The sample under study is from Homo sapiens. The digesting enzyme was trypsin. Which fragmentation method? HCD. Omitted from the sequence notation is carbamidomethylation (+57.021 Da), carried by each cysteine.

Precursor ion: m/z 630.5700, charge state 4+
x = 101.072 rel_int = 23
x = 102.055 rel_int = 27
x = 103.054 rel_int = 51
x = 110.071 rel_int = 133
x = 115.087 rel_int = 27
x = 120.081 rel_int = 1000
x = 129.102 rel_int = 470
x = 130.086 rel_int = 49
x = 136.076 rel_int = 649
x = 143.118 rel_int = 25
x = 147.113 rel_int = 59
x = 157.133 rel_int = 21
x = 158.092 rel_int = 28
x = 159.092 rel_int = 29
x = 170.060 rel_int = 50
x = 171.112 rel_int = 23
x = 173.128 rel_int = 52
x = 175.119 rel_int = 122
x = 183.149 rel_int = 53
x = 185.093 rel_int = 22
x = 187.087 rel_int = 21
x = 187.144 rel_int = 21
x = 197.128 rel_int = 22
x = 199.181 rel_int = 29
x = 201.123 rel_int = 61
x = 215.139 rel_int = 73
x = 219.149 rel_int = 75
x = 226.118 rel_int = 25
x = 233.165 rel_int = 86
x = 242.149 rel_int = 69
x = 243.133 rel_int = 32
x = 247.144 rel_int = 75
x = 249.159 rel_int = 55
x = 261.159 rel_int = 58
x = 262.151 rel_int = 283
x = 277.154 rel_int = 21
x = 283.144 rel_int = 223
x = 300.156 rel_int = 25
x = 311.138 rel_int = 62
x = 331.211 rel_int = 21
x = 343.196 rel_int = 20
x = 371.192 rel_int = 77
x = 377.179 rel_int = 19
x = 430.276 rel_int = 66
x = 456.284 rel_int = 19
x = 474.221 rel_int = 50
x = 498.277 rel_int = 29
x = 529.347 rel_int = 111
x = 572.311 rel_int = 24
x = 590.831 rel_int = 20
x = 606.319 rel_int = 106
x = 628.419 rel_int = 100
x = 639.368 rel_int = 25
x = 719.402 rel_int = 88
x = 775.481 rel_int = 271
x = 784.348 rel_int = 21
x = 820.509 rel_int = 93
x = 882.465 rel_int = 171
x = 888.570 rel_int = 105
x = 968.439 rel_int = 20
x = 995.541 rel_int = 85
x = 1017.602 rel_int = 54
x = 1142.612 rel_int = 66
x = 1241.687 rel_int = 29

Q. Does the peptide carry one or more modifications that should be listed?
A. No modification to report.

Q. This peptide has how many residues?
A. Number of residues: 20.

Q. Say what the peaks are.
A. 102.055 is immonium E, 120.081 is immonium F, 136.076 is immonium Y, 158.092 is y1-NH3, 175.119 is y1, 185.093 is internal PS, 187.144 is internal LT-CO, 197.128 is internal LT-H2O, 215.139 is internal LT, 219.149 is internal FV-CO, 233.165 is internal FL-CO, 247.144 is internal FV, 249.159 is internal LY-CO, 261.159 is internal FL, 262.151 is y2, 277.154 is internal LY, 283.144 is a2, 311.138 is b2, 377.179 is y3, 474.221 is internal TEKD, 498.277 is y8^2+, 606.319 is y5, 719.402 is y6, 784.348 is b6, 882.465 is y7, 968.439 is b8, 995.541 is y8, 1142.612 is y9, 1241.687 is y10

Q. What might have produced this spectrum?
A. FYTEKDPSYFVFLYLTKDSR, probability 99%

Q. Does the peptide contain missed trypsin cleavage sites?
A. 2 missed, following K5 and K17.

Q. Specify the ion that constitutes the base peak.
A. m/z: 120.081 | Ion: immonium F | Description: the immonium ion of phenylalanine

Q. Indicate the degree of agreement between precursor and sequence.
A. We calculate m/z 630.5678, so the error is +3.5 ppm.